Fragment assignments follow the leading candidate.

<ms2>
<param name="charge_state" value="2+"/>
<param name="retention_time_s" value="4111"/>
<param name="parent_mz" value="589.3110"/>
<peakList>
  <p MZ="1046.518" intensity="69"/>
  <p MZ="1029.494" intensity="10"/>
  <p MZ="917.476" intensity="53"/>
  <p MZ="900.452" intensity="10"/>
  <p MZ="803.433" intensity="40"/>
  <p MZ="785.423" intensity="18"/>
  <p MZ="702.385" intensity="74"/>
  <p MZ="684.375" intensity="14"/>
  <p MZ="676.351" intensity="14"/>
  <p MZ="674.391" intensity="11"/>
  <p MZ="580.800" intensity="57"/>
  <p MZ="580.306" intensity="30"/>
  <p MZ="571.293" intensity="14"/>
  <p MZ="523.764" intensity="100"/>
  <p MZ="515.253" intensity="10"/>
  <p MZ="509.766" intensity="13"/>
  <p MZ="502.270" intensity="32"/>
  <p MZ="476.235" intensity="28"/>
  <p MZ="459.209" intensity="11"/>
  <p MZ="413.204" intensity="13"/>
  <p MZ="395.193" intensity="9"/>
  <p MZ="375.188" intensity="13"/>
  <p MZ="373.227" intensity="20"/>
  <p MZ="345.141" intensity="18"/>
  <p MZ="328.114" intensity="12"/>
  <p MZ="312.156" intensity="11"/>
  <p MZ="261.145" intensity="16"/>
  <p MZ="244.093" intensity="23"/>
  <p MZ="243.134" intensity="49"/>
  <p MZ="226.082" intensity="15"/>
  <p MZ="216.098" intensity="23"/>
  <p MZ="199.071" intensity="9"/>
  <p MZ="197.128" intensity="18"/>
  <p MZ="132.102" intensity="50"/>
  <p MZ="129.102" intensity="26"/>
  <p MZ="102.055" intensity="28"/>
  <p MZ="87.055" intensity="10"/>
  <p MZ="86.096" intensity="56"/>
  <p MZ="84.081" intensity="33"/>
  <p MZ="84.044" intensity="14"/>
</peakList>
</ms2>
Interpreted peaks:
- 132.102: y1+
- 261.145: y2+
- 375.188: y3+
- 476.235: y4+
- 676.351: y6+
- 373.227: b3+
- 502.270: b4+
- 702.385: b6+
- 803.433: b7+
- 917.476: b8+
- 1046.518: b9+
- 523.764: b9++
- 243.134: y2-H2O+
- 459.209: y4-NH3+
- 571.293: b5-H2O+
- 684.375: b6-H2O+
- 785.423: b7-H2O+
- 900.452: b8-NH3+
- 1029.494: b9-NH3+
- 515.253: b9-NH3++
- 674.391: a6+
- 580.306: precursor-H2O++
- 580.800: precursor-NH3++
- 216.098: internal-TN
- 226.082: internal-NE-H2O
- 244.093: internal-NE
- 345.141: internal-TNE
- 84.044: immonium E-H2O
- 84.081: immonium K-NH3
- 86.096: immonium L/I
- 87.055: immonium N
- 102.055: immonium E
Best hit: KMLESITNEL
Assignment confidence: 99%
Molecular formula: C50H88N12O18S
Precursor mass error: +1.2 ppm
Explained intensity: 90%
Cleavages seen: 6 of 9
Protein match: Enhancer of mRNA-decapping protein 3 (EDC3, Q96F86)
Species: Homo sapiens
Precursor neutral mass: 1176.607 Da

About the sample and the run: The sample analysed here came from Homo sapiens. Experimental condition: run type: fraction series; strain: SK-N-MC expressing HLA-A*02:01; material: cells; health: Ewing sarcoma; treatment: interferon gamma; dose: 100 IU/mL; time: 24 h; extract: HLA class I peptides (bb7.2 immunoprecipitation); fraction: 2. The samples were not digested with a protease. Fragment spectra were generated by HCD and measured on Orbitrap Fusion.